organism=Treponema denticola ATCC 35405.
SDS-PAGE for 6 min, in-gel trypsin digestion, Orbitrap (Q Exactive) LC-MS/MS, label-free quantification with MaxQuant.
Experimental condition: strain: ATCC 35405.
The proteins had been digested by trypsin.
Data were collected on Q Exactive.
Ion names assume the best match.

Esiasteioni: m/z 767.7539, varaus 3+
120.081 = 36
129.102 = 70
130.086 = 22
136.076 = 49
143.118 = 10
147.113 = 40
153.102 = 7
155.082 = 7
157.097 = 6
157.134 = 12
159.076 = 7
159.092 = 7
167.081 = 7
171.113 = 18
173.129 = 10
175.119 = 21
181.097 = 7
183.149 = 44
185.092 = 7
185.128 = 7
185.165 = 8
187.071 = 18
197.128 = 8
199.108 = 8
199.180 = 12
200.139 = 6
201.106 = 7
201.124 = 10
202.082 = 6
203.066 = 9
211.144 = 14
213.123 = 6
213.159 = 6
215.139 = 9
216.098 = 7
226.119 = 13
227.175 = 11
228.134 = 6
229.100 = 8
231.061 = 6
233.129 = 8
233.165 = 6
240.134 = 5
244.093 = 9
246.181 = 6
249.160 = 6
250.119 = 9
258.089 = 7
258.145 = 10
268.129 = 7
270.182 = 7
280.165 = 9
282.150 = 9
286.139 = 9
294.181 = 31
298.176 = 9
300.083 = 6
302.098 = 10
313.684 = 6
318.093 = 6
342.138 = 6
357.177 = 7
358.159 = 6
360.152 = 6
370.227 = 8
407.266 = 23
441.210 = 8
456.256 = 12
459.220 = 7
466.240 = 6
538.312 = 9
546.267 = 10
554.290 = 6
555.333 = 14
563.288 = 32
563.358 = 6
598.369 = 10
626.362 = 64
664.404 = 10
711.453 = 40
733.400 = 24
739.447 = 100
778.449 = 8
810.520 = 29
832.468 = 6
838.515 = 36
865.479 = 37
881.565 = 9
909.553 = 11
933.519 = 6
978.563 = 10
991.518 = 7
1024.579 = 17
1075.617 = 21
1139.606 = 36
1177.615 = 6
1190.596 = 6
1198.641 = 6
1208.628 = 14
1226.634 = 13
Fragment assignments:
147.11	y1
294.18	y2
407.27	y3
563.36	y5
664.40	y6
778.45	y7
865.48	y8
978.56	y9
1075.62	y10
538.31	y10++
456.26	b4
626.36	b6
313.68	b6++
739.45	b7
370.23	b7++
838.52	b8
909.55	b9
1024.58	b10
1139.61	b11
1226.63	b12
129.10	y1-H2O
130.09	y1-NH3
1208.63	b12-H2O
598.37	a6
711.45	a7
810.52	a8
1198.64	a12
143.12	internal LG-CO
157.10	internal GV
157.13	internal AL-CO
159.08	internal TG
167.08	internal SP-H2O
171.11	internal LG
173.13	internal IS-CO
183.15	internal PI-CO
185.09	internal SP
185.13	internal AL
185.17	internal LV-CO
187.07	internal GE
201.12	internal IS
202.08	internal SN
203.07	internal DS
211.14	internal PI
213.16	internal LV
216.10	internal NT
231.06	internal DD
240.13	internal TGV-H2O
258.15	internal TGV
268.13	internal GEV-H2O
270.18	internal GVL
280.17	internal SPI-H2O
286.14	internal GEV
298.18	internal SPI
300.08	internal DDS-H2O
302.10	internal ADD
318.09	internal DDS
357.18	internal GEVA
360.15	internal SNTG
120.08	immonium F
Sequences that fit:
* RLGEVALVADDSPISNTGVLFK (confidence 99%)
Modified residues: none
Chemical formula: C102H169N27O33
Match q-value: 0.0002
Protein match: Aminopeptidase (TDE_2337, Q73K83)
Precursor neutral mass: 2300.240 Da